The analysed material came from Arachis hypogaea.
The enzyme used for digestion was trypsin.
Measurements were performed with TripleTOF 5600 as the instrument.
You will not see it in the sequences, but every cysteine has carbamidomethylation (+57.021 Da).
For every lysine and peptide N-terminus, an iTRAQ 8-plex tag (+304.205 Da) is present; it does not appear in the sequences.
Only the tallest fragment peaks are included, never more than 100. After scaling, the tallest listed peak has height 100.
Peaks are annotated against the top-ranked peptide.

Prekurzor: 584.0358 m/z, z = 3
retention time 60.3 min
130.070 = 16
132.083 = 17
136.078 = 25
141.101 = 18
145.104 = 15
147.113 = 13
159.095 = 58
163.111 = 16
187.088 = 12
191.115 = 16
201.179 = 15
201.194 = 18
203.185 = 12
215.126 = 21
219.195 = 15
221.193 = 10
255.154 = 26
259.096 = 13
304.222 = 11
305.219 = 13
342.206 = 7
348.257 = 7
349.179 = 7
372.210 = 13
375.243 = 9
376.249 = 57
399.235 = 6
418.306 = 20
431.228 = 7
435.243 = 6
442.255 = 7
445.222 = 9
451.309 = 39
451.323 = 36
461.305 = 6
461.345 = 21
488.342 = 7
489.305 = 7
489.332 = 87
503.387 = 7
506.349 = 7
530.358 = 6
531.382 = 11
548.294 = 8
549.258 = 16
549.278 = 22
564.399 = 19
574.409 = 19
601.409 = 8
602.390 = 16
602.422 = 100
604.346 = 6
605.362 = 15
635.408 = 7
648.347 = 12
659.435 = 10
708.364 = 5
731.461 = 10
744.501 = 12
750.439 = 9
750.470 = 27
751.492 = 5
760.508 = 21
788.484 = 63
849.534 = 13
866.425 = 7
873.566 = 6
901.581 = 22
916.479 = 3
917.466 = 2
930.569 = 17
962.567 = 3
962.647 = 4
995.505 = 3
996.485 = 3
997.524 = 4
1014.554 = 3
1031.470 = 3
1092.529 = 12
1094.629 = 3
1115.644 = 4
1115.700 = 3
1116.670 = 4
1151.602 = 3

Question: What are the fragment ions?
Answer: 451.32 [y1+ +K], 564.40 [y2+ +L], 750.47 [y4+ +DA], 849.53 [y5+ +V], 376.25 [b1+ +A], 489.33 [b2+ +L], 602.42 [b3+ +I], 788.48 [b4+ +W], 901.58 [b5+ +L], 348.26 [a1+], 461.35 [a2+]

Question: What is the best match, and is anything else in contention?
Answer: ALIWLVDALK
Certainty: high, 99%
Other contenders: none

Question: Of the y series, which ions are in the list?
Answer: y1, y2, y4 and y5.

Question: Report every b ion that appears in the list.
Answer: b1, b2, b3, b4 and b5.

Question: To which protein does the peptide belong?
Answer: CobQ/CobB/MinD/ParA nucleotide binding domain-containing protein (Ahy_A05g021916, A0A445CYT4), residues 169 to 178; it is shared, with other genes numbering 1.

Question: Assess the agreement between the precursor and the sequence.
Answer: The calculated m/z is 584.0411, so the error is -9.0 ppm.